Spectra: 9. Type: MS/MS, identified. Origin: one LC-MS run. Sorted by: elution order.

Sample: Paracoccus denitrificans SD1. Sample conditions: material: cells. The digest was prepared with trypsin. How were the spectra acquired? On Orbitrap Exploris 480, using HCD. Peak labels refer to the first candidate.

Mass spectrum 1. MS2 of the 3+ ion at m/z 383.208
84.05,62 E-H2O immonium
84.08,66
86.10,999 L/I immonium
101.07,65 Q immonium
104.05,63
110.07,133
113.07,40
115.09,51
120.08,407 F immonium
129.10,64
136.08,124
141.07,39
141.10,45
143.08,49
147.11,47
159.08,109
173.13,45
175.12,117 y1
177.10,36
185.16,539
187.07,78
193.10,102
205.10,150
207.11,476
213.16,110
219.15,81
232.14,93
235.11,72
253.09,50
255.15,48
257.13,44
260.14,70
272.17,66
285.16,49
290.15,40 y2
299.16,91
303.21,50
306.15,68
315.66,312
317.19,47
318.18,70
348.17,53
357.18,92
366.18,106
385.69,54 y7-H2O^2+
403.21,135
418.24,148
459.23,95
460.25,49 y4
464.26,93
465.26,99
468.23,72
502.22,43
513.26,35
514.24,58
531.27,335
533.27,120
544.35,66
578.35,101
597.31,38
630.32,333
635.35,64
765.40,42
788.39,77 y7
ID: FLVQEAVADR (strong)
Protein match: Succinate semialdehyde dehydrogenase (Pden_4416, A1BAD6)

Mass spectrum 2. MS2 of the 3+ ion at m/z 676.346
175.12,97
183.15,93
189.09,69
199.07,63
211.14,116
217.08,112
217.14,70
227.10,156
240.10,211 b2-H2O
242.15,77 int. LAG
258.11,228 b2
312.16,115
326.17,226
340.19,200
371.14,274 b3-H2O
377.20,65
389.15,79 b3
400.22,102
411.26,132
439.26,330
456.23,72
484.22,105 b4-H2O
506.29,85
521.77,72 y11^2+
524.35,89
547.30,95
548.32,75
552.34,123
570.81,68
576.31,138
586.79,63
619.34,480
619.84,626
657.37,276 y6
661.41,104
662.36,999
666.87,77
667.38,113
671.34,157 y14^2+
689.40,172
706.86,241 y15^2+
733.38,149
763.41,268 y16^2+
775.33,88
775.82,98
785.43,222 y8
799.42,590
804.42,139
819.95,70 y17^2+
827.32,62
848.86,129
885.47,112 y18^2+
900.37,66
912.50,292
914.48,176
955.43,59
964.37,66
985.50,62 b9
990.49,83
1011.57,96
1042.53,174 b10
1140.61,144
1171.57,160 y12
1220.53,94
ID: EQMILAGIEGAEGAPAEGRK (very strong)
Protein match: Iron-regulated ABC transporter membrane component SufB (Pden_3964, A1B936)
Likely co-fragmented peptide: LPEVLHPYLGGR, charge 2, m/z 675.88; its peaks: 175.12 [y1], 211.14 [b2], 340.19 [b3], 439.26 [b4], 552.34 [b5], 662.36 [y6], 689.40 [b6], 799.42 [y7], 912.50 [y8], 1011.57 [y9], 1140.61 [y10]

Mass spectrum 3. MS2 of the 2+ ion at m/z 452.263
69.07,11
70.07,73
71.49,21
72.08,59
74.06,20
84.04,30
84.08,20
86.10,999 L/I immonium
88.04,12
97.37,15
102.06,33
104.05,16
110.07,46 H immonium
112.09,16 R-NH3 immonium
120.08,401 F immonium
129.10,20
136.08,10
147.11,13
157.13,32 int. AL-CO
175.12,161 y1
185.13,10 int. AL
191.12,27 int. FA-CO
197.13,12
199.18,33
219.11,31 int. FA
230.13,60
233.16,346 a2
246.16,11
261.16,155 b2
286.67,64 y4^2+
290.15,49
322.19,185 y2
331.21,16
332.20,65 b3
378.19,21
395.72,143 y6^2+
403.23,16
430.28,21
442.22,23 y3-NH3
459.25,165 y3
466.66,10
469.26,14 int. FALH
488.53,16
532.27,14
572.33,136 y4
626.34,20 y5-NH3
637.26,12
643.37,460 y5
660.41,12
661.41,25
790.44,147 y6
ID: LFALHFR (very strong)
Protein match: Formyl transferase N-terminal domain-containing protein (Pden_0090, A1AY63)

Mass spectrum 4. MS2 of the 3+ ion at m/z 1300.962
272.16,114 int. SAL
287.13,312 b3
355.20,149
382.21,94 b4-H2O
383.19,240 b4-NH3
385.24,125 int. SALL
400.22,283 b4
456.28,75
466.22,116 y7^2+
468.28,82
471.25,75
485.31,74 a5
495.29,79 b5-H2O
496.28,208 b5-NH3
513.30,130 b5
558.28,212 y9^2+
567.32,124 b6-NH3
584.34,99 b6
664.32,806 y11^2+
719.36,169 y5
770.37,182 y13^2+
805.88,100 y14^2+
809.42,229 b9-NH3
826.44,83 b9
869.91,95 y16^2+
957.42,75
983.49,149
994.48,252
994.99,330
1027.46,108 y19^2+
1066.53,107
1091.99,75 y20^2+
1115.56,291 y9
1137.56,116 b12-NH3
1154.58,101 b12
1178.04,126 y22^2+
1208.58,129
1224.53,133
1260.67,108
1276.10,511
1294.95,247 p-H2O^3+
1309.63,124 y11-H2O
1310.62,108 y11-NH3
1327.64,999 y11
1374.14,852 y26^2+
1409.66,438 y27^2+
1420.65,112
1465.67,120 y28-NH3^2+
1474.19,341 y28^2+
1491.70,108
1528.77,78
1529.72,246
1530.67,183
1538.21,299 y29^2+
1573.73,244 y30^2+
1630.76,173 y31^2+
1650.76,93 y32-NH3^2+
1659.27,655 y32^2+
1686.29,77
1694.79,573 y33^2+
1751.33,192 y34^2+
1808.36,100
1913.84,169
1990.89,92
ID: QSALLAGNAQEAPVPVTAEGEEGAAPDPDALPDREQMR (very strong)
Protein match: Parvulin-like PPIase (Pden_0899, A1B0G6)

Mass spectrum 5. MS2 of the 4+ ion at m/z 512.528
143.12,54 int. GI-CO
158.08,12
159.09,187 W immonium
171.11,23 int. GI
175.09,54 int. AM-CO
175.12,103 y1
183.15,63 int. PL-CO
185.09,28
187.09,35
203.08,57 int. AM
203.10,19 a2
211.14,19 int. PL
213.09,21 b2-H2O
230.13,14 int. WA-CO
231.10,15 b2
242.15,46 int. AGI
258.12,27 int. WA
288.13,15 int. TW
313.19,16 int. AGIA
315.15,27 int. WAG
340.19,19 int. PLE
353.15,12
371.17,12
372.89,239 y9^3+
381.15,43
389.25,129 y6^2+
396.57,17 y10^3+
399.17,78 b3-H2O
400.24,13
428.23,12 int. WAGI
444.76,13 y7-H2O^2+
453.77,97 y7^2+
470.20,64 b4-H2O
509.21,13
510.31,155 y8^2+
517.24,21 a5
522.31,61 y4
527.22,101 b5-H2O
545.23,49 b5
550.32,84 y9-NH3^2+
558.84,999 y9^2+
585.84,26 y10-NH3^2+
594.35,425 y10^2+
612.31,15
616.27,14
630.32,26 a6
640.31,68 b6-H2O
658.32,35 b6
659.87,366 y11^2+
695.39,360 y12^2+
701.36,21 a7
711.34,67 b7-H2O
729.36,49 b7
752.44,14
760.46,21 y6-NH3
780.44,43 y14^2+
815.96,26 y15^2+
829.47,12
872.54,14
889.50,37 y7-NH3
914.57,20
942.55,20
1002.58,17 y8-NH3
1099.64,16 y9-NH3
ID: ETWAGIAMAPLEVRPHIR (very strong)
Protein match: Putative phosphohistidine phosphatase, SixA (Pden_0881, A1B0E8)

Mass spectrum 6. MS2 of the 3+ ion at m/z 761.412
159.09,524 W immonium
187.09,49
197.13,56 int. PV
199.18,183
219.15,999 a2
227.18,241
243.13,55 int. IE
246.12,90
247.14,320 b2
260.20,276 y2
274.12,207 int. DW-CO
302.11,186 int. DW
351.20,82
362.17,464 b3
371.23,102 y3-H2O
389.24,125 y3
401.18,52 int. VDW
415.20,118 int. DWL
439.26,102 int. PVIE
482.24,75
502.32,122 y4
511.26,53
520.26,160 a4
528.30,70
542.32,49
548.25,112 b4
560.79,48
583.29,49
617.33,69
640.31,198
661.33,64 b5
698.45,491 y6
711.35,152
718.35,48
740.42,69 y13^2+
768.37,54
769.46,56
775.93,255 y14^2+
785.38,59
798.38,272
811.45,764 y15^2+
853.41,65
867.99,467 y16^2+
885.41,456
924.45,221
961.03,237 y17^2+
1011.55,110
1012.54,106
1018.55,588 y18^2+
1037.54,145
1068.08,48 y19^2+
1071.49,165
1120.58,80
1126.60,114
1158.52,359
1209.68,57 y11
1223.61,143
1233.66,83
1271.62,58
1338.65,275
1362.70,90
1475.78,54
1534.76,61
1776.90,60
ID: FVDWLAANRPEAVDPVIEIK (very strong)
Protein match: Phenylalanine--tRNA ligase beta subunit (pheT, A1B4B0)
Likely co-fragmented peptide: ILISDVQGNAISWSSAGTMGFK, charge 3, m/z 761.39; its peaks: 227.18 [b2], 351.20 [y3], 482.24 [y4], 542.32 [b5], 583.29 [y5], 640.31 [y6], 711.35 [y7], 798.38 [y8], 885.41 [y9], 1011.55 [b10], 1071.49 [y10], 1158.52 [y11]

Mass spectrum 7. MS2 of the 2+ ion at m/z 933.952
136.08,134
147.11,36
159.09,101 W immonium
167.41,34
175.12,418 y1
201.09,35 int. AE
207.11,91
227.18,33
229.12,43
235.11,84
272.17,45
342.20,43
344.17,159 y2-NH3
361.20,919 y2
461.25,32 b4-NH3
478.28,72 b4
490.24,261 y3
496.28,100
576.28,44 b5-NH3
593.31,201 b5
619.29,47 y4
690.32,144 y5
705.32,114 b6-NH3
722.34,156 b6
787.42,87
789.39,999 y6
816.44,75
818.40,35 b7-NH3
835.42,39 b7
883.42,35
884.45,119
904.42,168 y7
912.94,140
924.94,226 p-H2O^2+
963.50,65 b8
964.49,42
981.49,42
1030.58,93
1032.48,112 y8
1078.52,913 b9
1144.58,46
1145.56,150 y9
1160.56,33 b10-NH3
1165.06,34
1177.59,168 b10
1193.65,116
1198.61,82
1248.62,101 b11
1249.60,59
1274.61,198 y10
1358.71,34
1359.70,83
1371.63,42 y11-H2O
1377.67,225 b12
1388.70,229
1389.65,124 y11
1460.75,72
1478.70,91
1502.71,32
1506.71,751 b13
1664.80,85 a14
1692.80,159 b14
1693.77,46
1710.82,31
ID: [Gln->pyro-Glu]-QPIRDELQDVAEEWR (very strong)
Protein match: Elongation factor G (fusA, A1B023)

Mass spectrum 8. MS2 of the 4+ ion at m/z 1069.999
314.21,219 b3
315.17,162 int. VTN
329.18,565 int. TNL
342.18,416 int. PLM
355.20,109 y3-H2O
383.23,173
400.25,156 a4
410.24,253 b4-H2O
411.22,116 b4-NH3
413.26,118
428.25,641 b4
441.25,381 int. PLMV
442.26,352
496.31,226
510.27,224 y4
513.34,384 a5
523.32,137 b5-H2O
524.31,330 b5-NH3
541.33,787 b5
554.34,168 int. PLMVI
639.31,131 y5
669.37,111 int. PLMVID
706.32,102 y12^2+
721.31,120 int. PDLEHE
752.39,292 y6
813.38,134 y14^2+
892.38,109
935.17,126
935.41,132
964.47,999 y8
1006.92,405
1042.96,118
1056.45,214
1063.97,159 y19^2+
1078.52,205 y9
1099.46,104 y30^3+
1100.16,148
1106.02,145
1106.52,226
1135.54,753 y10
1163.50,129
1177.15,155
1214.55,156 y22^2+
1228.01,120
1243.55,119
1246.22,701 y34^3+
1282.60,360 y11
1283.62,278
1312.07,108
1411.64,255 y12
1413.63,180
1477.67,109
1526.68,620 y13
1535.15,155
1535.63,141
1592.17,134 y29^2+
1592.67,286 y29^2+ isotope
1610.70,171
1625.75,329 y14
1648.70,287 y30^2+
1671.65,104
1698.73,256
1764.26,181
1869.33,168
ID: LVTNLPLMVIDDESDHGSVDTGEDVVDEFGNPDLEHEPK (strong)
Protein match: Endonuclease (Pden_2088, A1B3T6)

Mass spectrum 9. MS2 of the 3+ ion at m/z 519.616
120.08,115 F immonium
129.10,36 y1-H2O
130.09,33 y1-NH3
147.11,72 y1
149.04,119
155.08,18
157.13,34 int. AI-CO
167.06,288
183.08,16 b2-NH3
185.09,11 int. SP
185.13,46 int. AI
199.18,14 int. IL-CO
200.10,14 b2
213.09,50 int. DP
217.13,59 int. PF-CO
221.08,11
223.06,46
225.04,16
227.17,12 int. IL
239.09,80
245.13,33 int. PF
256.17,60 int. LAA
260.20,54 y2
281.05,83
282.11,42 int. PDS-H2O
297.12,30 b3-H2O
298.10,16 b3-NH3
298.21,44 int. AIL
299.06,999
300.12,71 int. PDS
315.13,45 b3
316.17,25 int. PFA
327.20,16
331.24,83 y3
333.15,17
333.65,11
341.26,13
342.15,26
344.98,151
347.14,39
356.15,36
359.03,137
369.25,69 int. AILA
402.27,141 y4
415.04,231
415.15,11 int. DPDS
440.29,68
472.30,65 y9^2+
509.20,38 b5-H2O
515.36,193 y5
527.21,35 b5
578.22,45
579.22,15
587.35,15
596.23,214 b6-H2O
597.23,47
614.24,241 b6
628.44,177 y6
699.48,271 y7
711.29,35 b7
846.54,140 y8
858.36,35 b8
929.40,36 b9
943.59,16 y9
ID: QADPDSPFAILAALK (very strong)
Protein match: Helicase domain protein (Pden_1828, A1B331)